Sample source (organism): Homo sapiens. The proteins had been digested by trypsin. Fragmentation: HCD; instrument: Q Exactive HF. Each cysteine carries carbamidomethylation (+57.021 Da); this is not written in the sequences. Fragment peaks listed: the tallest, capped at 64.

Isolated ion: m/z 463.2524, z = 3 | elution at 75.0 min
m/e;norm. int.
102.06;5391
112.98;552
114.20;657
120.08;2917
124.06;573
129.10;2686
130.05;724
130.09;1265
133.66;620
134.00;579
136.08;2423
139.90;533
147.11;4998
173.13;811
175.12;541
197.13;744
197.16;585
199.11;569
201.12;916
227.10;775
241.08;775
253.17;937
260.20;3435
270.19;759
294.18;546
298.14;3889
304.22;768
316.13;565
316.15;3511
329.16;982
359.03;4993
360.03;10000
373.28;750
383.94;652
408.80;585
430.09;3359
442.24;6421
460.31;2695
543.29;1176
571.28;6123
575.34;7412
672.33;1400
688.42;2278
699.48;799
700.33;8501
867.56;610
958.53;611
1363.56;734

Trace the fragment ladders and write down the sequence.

The precursor has m/z 463.2524 and charge 3+, which gives a neutral mass of 1386.735 Da.

The y-ion series, read from the C-terminus, with a start of 19.018 (water plus a proton):
y1 147.11: +128.09 = K
y2 260.20: +113.09 = L/I
y3 373.28: +113.08 = L/I
y4 460.31: +87.03 = S
y5 575.34: +115.03 = D
y6 688.42: +113.08 = L/I
From the last y ion to the intact peptide (MH+): 699.32 = unidentified residues

Stepping through the b ions from the N-terminus, beginning from a proton (1.007):
b2 270.19: +269.18 = a gap that fits L/I + R (order open)
b4 442.24: +172.05 = a gap that fits D + G (order open)
b5 571.28: +129.04 = E
b6 700.33: +129.05 = E

Combined: {269.18}{172.05}EELDSLLK. These steps give only the mass of each gap. I and L are not distinguished.

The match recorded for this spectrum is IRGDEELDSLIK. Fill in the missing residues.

- IR: calculated 269.185, observed 269.18
- GD: calculated 172.048, observed 172.05
Its calculated mass is 1386.735 Da, and the precursor gives 1386.735.

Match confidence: 99%
Labelled peaks: 700.33 b6; 575.34 y5; 442.24 b4; 571.28 b5; 102.06 E immonium; 147.11 y1; 298.14 LDS-H2O internal; 316.15 LDS internal; 260.20 y2; 460.31 y4; 129.10 y1-H2O; 688.42 y6; 672.33 a6; 130.09 y1-NH3; 543.29 a5; 329.16 RGD internal; 253.17 b2-NH3; 201.12 SL internal; 173.13 SL-CO internal; 270.19 b2; 373.28 y3